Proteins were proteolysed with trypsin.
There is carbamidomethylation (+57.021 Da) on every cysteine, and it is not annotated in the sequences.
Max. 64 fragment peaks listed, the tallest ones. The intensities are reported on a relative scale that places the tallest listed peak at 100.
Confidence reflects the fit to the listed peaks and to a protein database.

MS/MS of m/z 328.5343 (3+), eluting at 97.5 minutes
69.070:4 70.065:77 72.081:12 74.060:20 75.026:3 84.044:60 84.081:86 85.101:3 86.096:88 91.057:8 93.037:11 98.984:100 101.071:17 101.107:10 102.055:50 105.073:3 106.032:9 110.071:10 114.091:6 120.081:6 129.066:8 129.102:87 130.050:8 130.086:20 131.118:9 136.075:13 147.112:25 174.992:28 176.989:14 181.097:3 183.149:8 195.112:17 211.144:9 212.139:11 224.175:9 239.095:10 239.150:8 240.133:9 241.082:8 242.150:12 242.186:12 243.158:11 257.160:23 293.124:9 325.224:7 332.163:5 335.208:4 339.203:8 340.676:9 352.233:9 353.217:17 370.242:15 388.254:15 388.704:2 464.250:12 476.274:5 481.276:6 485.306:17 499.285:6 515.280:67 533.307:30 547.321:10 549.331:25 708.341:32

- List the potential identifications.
  KIQEPLQK - 98%

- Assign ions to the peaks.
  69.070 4 none
70.065 77 P immonium
72.081 12 none
74.060 20 y1++
75.026 3 none
84.044 60 E-H2O immonium
84.081 86 K-NH3 immonium
85.101 3 none
86.096 88 L/I immonium
91.057 8 none
93.037 11 none
98.984 100 none
101.071 17 Q immonium
101.107 10 a1
102.055 50 E immonium
105.073 3 none
106.032 9 none
110.071 10 none
114.091 6 none
120.081 6 none
129.066 8 none
129.102 87 y1-H2O
130.050 8 none
130.086 20 y1-NH3
131.118 9 none
136.075 13 none
147.112 25 y1
174.992 28 none
176.989 14 none
181.097 3 none
183.149 8 none
195.112 17 none
211.144 9 none
212.139 11 none
224.175 9 b2-H2O
239.095 10 none
239.150 8 none
240.133 9 none
241.082 8 none
242.150 12 none
242.186 12 b2
243.158 11 y4++
257.160 23 y2-H2O
293.124 9 none
325.224 7 none
332.163 5 none
335.208 4 none
339.203 8 int(PLQ)
340.676 9 none
352.233 9 b3-H2O
353.217 17 b3-NH3
370.242 15 b3
388.254 15 y3
388.704 2 none
464.250 12 none
476.274 5 none
481.276 6 b4-H2O
485.306 17 y4
499.285 6 b4
515.280 67 none
533.307 30 none
547.321 10 none
549.331 25 none
708.341 32 none

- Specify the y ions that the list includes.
  y1, y3 and y4.

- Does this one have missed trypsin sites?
  1 missed, following K1.